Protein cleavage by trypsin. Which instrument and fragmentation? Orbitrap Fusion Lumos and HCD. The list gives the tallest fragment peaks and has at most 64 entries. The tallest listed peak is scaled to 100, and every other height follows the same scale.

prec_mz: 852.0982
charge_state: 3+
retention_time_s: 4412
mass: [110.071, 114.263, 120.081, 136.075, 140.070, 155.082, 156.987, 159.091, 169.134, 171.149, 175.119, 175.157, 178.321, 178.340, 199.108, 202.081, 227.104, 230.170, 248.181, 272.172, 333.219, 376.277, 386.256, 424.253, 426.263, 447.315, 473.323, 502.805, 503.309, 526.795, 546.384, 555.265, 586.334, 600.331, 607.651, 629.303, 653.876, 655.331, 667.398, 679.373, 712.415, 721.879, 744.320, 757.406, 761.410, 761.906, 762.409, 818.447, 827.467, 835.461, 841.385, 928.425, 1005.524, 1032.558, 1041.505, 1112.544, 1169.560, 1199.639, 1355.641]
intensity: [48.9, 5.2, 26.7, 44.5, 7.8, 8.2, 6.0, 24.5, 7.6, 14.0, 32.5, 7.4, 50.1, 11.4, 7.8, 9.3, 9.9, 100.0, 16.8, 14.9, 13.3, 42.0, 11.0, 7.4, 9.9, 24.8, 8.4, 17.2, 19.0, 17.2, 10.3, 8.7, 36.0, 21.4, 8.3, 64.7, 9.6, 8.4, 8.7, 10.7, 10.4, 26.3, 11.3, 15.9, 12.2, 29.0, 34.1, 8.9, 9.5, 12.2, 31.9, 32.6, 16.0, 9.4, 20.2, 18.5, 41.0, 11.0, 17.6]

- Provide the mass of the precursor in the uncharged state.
  First m/z − 1.00728, then × 3: 2553.273 Da.

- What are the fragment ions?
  [(175.119, "y1"), (629.303, "y5"), (744.320, "y6"), (841.385, "y7"), (928.425, "y8"), (1041.505, "y9"), (1112.544, "y10"), (1169.560, "y11"), (1355.641, "y12"), (333.219, "b4(2+)"), (426.263, "b5(2+)"), (526.795, "b7(2+)"), (1199.639, "b8"), (600.331, "b8(2+)"), (721.879, "b10(2+)"), (757.406, "b11(2+)"), (555.265, "y4-NH3"), (202.081, "int. SN"), (110.071, "Imm-H"), (120.081, "Imm-F"), (136.075, "Imm-Y"), (159.091, "Imm-W"), (230.170, "cleaved tag")]

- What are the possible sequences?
  1. HGK[+229.1629]LWSNFWGALSPDGYYAR - 99%